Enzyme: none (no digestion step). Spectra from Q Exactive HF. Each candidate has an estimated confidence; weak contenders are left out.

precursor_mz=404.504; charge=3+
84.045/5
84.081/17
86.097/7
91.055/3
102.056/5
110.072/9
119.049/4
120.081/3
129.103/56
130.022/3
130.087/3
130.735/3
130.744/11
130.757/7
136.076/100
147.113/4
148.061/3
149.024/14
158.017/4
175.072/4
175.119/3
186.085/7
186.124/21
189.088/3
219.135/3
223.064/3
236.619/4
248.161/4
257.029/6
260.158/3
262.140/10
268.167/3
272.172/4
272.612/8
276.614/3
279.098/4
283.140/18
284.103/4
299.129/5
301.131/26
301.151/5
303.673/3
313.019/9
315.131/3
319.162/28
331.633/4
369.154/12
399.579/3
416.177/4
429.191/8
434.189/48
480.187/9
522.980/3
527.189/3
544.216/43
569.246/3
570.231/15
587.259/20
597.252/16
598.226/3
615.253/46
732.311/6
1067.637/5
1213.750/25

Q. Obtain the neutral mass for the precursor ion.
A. 1210.490 Da, the result of (m/z minus 1.00728) times 3.

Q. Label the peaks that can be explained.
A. y2 +KD at 262.140; y3 +G at 319.162; y4 +D at 434.189; y5 +Y at 597.252; y5^2 at 299.129; y7^2 +YA at 416.177; b4 at 544.216; b4^2 at 272.612; b5 +A at 615.253; y3-H2O at 301.151; b4-NH3 at 527.189; b5-NH3 at 598.226; a5 at 587.259; internal GK at 186.124; internal YD at 279.098; imm(Q-NH3) at 84.045; imm(K-NH3) at 84.081; imm(H) at 110.072; imm(Y) at 136.076

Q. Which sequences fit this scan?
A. HDQYAYDGKD (confidence 0.99)

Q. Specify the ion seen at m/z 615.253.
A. m/z 615.253 is due to b5, that is, the first 5 residues (HDQYA), charge 1+.